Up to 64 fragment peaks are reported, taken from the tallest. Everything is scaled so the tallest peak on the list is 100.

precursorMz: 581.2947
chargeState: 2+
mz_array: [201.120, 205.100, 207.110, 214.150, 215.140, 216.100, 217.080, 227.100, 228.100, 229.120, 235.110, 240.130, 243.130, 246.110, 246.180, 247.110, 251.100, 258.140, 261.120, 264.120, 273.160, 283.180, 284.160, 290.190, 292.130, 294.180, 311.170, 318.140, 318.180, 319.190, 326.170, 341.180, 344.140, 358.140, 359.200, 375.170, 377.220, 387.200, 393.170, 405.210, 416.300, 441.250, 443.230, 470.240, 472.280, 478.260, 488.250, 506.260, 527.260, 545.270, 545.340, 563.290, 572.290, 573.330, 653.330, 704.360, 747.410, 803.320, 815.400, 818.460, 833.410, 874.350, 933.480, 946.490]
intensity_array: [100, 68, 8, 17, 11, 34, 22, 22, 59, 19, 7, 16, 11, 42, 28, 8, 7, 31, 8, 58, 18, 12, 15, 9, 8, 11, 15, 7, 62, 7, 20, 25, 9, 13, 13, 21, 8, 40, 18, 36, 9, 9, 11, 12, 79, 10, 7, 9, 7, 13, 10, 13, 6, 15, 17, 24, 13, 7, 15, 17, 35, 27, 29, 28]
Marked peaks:
246.180	y2
472.280	y4
573.330	y5
704.360	y6
833.410	y7
946.490	y8
216.100	b2
815.400	y7-H2O
311.170	b3-H2O
572.290	precursor-H2O++
326.170	PEV internal
Peptide: NTLEMTPEVK
Posterior probability: 99%
Modified residues: none
Monoisotopic mass: 1160.5747 Da
Bonds covered: 6 of 9
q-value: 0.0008
Taxon: Rattus norvegicus
Precursor neutral mass: 1160.575 Da
Termini: one end was not made by the enzyme

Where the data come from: Material from Rattus norvegicus was analysed. The study compares the hepatotoxicity of 3-n-butylphthalide and its major metabolites in primary human and rat hepatocytes, and maps covalent protein adducts formed by the reactive metabolite 3-OH-NBP. It also tests whether glutathione or N-acetylcysteine reduces these adducts. The single deposited run appears to be a control sample from rat hepatocytes. Protease for the digest: trypsin. The data come from Q Exactive HF-X.